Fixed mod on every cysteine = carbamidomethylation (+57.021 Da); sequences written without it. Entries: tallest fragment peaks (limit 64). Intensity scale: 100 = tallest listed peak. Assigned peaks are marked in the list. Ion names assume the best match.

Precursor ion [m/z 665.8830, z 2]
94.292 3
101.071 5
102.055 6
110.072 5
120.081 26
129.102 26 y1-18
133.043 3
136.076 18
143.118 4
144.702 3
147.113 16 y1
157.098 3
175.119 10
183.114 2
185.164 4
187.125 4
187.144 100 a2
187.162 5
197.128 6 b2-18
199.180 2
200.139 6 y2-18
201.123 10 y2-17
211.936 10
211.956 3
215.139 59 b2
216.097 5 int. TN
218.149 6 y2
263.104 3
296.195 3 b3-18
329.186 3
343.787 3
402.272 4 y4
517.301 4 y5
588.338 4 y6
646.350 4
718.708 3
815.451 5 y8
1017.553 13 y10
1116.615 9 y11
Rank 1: TIVTTNLADAIAK
Certainty: confident, 99%
PTMs: none; Formula: C58H103N15O20; Calculated mass: 1329.7504 Da; Bonds covered: 8 of 12; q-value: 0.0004

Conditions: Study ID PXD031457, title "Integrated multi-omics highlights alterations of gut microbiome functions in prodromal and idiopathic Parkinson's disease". Recorded for this sample: organism: human gut metagenome; material: feces. The sample was digested using trypsin. MS used: Q Exactive HF.